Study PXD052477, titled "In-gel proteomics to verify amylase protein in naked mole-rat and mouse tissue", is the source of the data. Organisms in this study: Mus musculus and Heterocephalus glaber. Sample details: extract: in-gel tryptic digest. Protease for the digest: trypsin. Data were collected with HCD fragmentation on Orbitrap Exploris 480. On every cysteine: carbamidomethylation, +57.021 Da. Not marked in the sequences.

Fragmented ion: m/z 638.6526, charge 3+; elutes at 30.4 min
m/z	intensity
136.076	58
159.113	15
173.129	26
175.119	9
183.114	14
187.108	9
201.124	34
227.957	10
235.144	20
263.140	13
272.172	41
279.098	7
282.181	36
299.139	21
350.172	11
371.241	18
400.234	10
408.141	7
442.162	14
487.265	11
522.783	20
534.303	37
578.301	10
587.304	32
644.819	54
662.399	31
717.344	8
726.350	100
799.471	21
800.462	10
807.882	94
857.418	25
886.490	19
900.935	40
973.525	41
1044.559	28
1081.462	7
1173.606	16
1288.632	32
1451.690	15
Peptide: ISVYYN[+0.9840]EASSHKYVPR
Confidence: 99%
Mods: deamidation on N6 | Molecular formula: C87H128N22O27 | Theoretical neutral mass: 1912.9319 Da | Mass error: +2.1 ppm | Intensity explained: 93% | Backbone bonds with an ion: 15 of 15 | Species: Mus musculus | Precursor neutral mass: 1912.936 Da
Identified fragments:
136.076	58	imm. Y
159.113	15	SV-CO internal
173.129	26	a2
175.119	9	y1
183.114	14	b2-H2O
187.108	9	SV internal
201.124	34	b2
227.957	10	unknown
235.144	20	VY-CO internal
263.140	13	VY internal
272.172	41	y2
279.098	7	YN[+0.9840] internal
282.181	36	b3-H2O
299.139	21	unknown
350.172	11	SVY internal
371.241	18	y3
400.234	10	y6^2+
408.141	7	YN[+0.9840]E internal
442.162	14	YYN[+0.9840] internal
487.265	11	y8^2+
522.783	20	y9^2+
534.303	37	y4
578.301	10	y10-H2O^2+
587.304	32	y10^2+
644.819	54	y11^2+
662.399	31	y5
717.344	8	y12-H2O^2+
726.350	100	y12^2+
799.471	21	unknown
800.462	10	unknown
807.882	94	y13^2+
857.418	25	y14^2+
886.490	19	y7
900.935	40	y15^2+
973.525	41	y8
1044.559	28	y9
1081.462	7	unknown
1173.606	16	y10
1288.632	32	y11
1451.690	15	y12